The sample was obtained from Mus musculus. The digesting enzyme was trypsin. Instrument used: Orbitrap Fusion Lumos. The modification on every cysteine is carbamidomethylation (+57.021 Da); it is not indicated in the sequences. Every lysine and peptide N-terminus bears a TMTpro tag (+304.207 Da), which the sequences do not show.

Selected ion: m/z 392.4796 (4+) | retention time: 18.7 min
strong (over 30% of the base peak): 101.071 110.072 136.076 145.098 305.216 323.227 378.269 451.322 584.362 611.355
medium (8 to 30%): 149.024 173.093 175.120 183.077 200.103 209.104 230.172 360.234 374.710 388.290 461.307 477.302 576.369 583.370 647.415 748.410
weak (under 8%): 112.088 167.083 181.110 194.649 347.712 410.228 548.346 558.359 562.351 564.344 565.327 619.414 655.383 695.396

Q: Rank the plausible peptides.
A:
1) TATAVAHCK [99%]

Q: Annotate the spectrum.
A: y1 (451.322); y2 (611.355); y3 (748.410); y3^2 (374.710); y4^2 (410.228); b2 (477.302); a1 (378.269); immonium H (110.072); whole tag (305.216)

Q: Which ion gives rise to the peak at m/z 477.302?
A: For m/z 477.302, the assignment is b2: the first 2 residues (TA), charge 1+.

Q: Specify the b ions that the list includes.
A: b2.